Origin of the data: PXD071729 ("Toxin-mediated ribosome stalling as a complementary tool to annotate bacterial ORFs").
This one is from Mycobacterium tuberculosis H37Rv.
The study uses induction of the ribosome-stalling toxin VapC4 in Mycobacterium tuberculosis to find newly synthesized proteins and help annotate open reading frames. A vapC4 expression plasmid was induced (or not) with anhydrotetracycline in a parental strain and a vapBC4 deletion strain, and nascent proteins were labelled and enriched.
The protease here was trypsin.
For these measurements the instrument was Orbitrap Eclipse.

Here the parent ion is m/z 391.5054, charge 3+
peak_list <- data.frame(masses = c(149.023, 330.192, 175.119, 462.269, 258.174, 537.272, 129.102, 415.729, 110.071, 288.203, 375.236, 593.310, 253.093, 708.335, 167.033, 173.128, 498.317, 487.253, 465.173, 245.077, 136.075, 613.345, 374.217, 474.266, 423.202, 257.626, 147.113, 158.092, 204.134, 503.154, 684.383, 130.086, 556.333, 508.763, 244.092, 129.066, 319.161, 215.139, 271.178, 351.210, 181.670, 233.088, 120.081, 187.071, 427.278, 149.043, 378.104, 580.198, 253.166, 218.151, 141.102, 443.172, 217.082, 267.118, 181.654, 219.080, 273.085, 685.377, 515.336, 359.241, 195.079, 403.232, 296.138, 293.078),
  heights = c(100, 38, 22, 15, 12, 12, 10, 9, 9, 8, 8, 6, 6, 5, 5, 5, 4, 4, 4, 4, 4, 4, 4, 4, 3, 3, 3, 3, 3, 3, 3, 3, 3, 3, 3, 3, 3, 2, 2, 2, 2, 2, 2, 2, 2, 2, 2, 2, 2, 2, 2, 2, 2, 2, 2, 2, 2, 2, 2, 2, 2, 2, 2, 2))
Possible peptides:
- DPDHDMSSLR | 0.99
Theoretical neutral mass: 1171.4928 Da; Error: +1.3 ppm; Matched intensity: 23%; Backbone bonds with an ion: 7 of 9; Protein match: Long-chain-fatty-acid--CoA ligase FadD13 (fadD14, O53406); Species: Mycobacterium tuberculosis; Order not fixed by the main ion series: D1-D3
Interpreted peaks:
175.119	y1
288.203	y2
375.236	y3
462.269	y4
593.310	y5
708.335	y6
423.202	y7²⁺
465.173	b4
233.088	b4²⁺
580.198	b5
158.092	y1-NH3
271.178	y2-NH3
195.079	b2-H2O
110.071	immonium H